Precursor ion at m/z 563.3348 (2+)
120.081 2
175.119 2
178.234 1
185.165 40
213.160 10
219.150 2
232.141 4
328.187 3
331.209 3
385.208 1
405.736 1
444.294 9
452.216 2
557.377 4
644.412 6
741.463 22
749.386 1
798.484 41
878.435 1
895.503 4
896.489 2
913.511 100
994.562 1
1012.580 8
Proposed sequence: LVDGPSILVGR
Probability: 99%
Calculated mass: 1124.6554 Da | Precursor error: -0.3 ppm | Matched intensity: 96% | Bonds covered: 10 of 10 | Precursor neutral mass: 1124.655 Da
Interpreted peaks:
- y1+, 175.119
- a2+, 185.165
- b2+, 213.160
- y2+, 232.141
- b3+, 328.187
- y3+, 331.209
- b4+, 385.208
- y4+, 444.294
- y5+, 557.377
- y6+, 644.412
- y7+, 741.463
- y8+, 798.484
- y9-H2O+, 895.503
- y9-NH3+, 896.489
- y9+, 913.511
- y10-H2O+, 994.562
- y10+, 1012.580

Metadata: Species in the dataset: Spodoptera frugiperda and Trichoplusia ni. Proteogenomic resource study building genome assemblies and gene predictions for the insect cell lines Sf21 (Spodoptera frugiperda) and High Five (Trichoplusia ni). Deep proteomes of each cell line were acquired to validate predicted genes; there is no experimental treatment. Conditions of this sample: strain: High Five; material: cells; extract: tryptic peptides, high pH reversed-phase prefractionated; method: MaxQuant Andromeda peak list, HCD FTMS. Digest: trypsin. Multiply charged fragments may be listed at their singly charged m/z, since the data were charge-deconvoluted.